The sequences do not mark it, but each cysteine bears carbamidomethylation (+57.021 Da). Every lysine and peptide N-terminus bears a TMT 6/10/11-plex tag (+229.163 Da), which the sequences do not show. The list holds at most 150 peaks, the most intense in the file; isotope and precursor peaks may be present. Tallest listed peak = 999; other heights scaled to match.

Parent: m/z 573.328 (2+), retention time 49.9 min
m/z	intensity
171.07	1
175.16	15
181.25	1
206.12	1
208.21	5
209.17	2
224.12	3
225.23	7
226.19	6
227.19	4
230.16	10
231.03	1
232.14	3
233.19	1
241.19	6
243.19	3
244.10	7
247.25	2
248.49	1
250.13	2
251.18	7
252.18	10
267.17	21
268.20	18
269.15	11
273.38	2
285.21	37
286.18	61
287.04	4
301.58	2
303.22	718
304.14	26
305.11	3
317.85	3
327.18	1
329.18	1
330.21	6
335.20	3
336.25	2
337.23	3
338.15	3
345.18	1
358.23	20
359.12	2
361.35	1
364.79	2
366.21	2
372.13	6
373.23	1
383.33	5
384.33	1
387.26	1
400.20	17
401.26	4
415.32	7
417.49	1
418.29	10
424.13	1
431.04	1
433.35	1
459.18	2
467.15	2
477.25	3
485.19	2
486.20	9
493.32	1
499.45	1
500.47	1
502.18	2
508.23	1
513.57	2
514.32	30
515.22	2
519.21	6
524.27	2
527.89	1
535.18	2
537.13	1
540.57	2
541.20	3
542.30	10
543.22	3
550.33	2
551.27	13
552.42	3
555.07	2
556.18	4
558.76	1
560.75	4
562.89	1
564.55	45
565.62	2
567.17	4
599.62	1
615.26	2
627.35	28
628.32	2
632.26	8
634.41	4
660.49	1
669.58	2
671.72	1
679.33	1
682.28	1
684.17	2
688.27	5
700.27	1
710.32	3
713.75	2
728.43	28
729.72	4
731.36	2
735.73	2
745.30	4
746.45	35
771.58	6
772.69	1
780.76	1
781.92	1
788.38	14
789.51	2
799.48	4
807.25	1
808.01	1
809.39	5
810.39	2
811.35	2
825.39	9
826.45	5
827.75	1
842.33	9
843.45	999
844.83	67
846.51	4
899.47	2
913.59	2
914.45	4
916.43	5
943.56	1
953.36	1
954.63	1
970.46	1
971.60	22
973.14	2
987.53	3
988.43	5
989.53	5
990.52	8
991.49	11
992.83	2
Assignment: QGVLTN(+0.98)QR, probability 0.99
Elemental formula: C45[13C]4H85N14[15N]O16; Theoretical neutral mass: 1144.6403 Da; Species: Paratrimastix pyriformis; Residues the ladder does not order: G2-V3
What each peak is: 303.22: y2; 358.23: b1; 514.32: b3; 627.35: b4; 728.43: b5; 843.45: b6; 971.60: b7; 285.21: y2-18; 286.18: y2-17; 564.55: p-18^2+; 359.12: b1 isotope; 515.22: b3 isotope; 628.32: b4 isotope

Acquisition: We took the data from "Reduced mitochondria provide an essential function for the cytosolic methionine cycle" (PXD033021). This one is from Paratrimastix pyriformis. The proteins underwent trypsin digestion. Note that the data were acquired on Orbitrap Fusion with CID fragmentation. MS2 resolution: low (0.5 m/z tolerance).